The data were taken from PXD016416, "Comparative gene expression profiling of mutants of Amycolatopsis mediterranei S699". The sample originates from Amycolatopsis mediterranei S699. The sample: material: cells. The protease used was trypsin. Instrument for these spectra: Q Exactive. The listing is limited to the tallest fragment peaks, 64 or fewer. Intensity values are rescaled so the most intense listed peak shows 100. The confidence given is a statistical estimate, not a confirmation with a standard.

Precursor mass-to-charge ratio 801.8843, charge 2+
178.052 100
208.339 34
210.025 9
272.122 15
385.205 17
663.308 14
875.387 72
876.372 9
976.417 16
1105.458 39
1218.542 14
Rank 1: AAELLETPDGSDASAR, probability 90%
PTMs: none | Elemental formula: C65H107N19O28 | Calculated mass: 1601.7533 Da | Backbone bonds with an ion: 6 of 15 | From protein: Chromosome segregation ATPase (RAM_14190, A0A9R0NVD5) | Taxon: Amycolatopsis mediterranei | Precursor neutral mass: 1601.754 Da | Stretches of unproven order: A1-E3, P8-D9, G10-R16
Fragment assignments: 272.122 b3+ | 385.205 b4+ | 663.308 y7+ | 875.387 y9+ | 976.417 y10+ | 1105.458 y11+ | 1218.542 y12+